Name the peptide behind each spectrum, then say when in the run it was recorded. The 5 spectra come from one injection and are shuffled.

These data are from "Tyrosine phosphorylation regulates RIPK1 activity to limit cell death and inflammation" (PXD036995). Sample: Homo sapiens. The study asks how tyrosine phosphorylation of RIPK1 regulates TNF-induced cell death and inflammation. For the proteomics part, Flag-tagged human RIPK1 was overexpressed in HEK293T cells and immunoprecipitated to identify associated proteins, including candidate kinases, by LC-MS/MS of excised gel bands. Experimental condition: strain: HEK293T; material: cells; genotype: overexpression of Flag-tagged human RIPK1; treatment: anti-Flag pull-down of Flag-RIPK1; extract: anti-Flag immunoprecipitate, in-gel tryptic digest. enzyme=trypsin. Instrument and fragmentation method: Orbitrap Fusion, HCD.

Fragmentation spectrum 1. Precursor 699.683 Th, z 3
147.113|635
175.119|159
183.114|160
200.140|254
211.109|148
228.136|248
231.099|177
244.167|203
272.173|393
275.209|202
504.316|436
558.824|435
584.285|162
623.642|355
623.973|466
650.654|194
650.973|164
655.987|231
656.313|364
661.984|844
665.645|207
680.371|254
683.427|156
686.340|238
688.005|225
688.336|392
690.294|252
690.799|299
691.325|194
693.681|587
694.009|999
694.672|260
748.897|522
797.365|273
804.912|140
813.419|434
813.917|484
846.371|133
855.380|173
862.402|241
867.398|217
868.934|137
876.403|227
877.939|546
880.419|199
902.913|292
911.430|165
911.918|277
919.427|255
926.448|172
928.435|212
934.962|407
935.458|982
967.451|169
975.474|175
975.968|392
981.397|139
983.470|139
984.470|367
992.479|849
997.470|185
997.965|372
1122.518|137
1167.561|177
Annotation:
147.113	y1
200.140	a2
211.109	b2-NH3
228.136	b2
275.209	y2
504.316	y5
558.824	y10++
623.973	y16+++
661.984	y17+++
680.371	y12++
693.681	prec-H2O+++
694.009	prec-NH3+++
748.897	y13++
797.365	b13++
804.912	y14-NH3++
813.419	y14++
813.917	y14++ M+1
867.398	b15-H2O++
868.934	y15-H2O++
876.403	b15++
877.939	y15++
902.913	b16-H2O++
911.918	b16++
926.448	y16-H2O++
935.458	y16++
967.451	b17-NH3++
975.968	b17++
981.397	b8
983.470	y17-H2O++
992.479	y17++
Best match: LNN[Deamidated]EEHNELREVDGTAKK
Probability correct: 0.98
Elution time: 29.4 minutes

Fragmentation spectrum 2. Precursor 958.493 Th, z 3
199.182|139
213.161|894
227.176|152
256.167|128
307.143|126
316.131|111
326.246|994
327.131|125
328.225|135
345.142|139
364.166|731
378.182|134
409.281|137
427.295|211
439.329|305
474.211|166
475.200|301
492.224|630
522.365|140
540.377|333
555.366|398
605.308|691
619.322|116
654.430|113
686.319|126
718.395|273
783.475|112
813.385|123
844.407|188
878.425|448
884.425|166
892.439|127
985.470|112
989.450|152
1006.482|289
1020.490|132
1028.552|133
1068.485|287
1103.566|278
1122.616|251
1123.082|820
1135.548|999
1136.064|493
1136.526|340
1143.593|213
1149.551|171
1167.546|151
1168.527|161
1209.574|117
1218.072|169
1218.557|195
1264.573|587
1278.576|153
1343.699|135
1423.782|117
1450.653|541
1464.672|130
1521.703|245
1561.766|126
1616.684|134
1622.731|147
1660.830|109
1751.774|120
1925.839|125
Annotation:
199.182	IL-CO internal
213.161	b2
227.176	IL internal
307.143	y2
316.131	WE internal
326.246	b3
328.225	LIT internal
364.166	y3
439.329	b4
474.211	y4-H2O
475.200	y4-NH3
492.224	y4
522.365	b5-H2O
540.377	b5
605.308	y5
686.319	PLC[Propionamide]ETA internal
718.395	y6
878.425	y7
989.450	y8-NH3
1006.482	y8
1068.485	y17++
1167.546	y19++
1218.072	y20++
1264.573	y10
1423.782	b13
1450.653	y11
1521.703	y12
1622.731	y13
1751.774	y14
1925.839	y15
Best match: VILITPTPLC[Propionamide]ETAWEEQC[Carbamidomethyl]IIQGC[Carbamidomethyl]K
Probability correct: 0.90
Elution time: 98.4 minutes

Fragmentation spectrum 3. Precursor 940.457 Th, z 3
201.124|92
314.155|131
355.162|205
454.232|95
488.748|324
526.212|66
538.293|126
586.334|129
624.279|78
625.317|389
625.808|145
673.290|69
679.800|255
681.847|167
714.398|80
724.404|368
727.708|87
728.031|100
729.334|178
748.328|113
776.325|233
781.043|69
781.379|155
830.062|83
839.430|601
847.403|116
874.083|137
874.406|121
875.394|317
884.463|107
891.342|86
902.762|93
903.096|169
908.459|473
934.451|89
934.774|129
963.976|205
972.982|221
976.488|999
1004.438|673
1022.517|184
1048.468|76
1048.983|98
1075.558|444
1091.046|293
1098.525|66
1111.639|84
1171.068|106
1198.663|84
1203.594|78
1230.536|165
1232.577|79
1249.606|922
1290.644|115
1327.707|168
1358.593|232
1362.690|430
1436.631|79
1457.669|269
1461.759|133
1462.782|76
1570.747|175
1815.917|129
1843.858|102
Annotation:
201.124	b2
314.155	b3-H2O
355.162	PEQ internal
454.232	PEQV internal
488.748	y8++
526.212	C[Carbamidomethyl]HVE internal
679.800	b11++
681.847	y11++
724.404	y6
729.334	b12++
748.328	a6
776.325	b6
830.062	y20+++
839.430	y7
847.403	a7
875.394	b7
902.762	y22+++
903.096	y22+++ M+1
908.459	y15++
934.451	prec-H2O+++
934.774	prec-NH3+++
963.976	y16-H2O++
972.982	y16++
976.488	y8
1004.438	b8
1022.517	y17++
1075.558	y9
1091.046	y18++
1171.068	y19++
1230.536	b10
1232.577	y10-NH3
1249.606	y10
1358.593	b11
1362.690	y11
1457.669	b12
1461.759	y12
1570.747	b13
1815.917	y15
1843.858	b15
Best match: ISMFC[Carbamidomethyl]HVEPEQVIC[Propionamide]VHDVSSIYR
Probability correct: 0.90
Elution time: 69.6 minutes

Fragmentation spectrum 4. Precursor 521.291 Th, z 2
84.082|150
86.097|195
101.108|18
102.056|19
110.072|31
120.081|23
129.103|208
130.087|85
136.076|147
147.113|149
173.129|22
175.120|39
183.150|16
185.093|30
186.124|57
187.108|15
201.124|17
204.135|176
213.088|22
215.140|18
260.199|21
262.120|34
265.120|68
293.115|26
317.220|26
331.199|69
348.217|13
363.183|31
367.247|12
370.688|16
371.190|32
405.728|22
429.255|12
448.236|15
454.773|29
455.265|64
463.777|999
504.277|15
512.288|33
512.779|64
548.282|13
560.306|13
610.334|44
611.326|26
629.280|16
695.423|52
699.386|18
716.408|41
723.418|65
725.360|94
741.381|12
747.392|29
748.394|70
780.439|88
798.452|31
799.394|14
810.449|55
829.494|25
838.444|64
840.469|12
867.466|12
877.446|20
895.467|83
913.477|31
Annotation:
84.082	imm(K-NH3)
86.097	imm(L/I)
101.108	imm(K)
102.056	imm(E)
129.103	y1-H2O
130.087	y1-NH3
147.113	y1
185.093	a2
186.124	y2-H2O
187.108	y2-NH3
204.135	y2
213.088	b2
317.220	y3
363.183	b6++
367.247	PIR internal
448.236	b8++
454.773	y8-H2O++
455.265	y8-NH3++
463.777	y8++
512.288	prec-H2O++
512.779	prec-NH3++
560.306	y5
610.334	PIREN internal
699.386	y6-NH3
716.408	y6
723.418	PIRENL internal
725.360	b6
810.449	a7
829.494	y7
838.444	b7
867.466	a8
895.467	b8
Best match: DPIRENLGK
Probability correct: 0.99
Elution time: 31.1 minutes

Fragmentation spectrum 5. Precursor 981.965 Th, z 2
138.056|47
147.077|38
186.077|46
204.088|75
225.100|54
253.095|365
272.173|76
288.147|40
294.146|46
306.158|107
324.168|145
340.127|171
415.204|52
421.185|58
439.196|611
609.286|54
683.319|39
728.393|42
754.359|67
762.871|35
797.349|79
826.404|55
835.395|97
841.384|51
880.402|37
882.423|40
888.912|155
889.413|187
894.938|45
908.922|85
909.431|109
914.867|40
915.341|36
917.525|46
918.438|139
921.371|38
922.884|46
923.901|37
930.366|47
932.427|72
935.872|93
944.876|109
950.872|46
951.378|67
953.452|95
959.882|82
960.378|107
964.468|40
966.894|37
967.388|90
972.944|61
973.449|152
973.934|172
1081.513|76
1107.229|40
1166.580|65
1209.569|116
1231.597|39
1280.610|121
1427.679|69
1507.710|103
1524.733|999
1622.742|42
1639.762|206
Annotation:
147.077	y1
225.100	SH internal
253.095	HD internal
294.146	y2
306.158	b3-H2O
324.168	b3
340.127	SHD internal
421.185	b4-H2O
439.196	b4
683.319	b6
754.359	b7
762.871	y12++
797.349	y6
835.395	b14++
880.402	y14-NH3++
882.423	b8
888.912	y14++
889.413	y14++ M+1
908.922	b15++
909.431	b15++ M+1
932.427	y15++
953.452	y7
973.449	prec-NH3++
1081.513	y8
1166.580	b10
1209.569	y9
1280.610	y10
1427.679	y11
1507.710	y12-NH3
1524.733	y12
1622.742	y13-NH3
1639.762	y13
Best match: VSHDPFAQQRPYENFQ
Probability correct: 0.99
Elution time: 44.4 minutes